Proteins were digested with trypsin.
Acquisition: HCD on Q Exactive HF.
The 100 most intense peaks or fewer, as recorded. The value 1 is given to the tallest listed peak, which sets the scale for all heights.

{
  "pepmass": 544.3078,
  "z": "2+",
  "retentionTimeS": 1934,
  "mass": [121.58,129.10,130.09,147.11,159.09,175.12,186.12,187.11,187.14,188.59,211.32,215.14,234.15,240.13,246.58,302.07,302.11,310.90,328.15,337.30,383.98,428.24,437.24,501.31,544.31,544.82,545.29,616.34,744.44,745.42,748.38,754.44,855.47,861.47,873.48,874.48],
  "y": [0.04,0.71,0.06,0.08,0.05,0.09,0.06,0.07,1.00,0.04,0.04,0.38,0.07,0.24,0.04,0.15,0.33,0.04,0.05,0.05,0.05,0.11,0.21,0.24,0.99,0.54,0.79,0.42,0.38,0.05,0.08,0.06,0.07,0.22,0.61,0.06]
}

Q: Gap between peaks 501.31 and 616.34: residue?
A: A difference of 115.03 is observed; it matches aspartate (D), residue mass 115.03.

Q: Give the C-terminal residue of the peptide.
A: Arginine (R)

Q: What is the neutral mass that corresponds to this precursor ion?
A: The m/z less the proton mass (1.00728), all multiplied by 2, is 1086.601 Da.

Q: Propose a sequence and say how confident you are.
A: TIEKDAALAR (99%)

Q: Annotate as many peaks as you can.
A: 175.12 [y1], 187.14 [a2], 215.14 [b2], 428.24 [y8-H2O²⁺], 437.24 [y8²⁺], 501.31 [y5], 544.31 [prec²⁺], 544.82 [prec²⁺ 13C], 616.34 [y6], 744.44 [y7], 855.47 [y8-H2O], 873.48 [y8], 874.48 [y8 13C]

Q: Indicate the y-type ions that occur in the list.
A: y1, y5, y6, y7 and y8.

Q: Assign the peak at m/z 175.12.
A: The ion observed at m/z 175.12 is y1. It represents the last residue (R), charge 1+.

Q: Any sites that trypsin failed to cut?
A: 1 missed, following K4.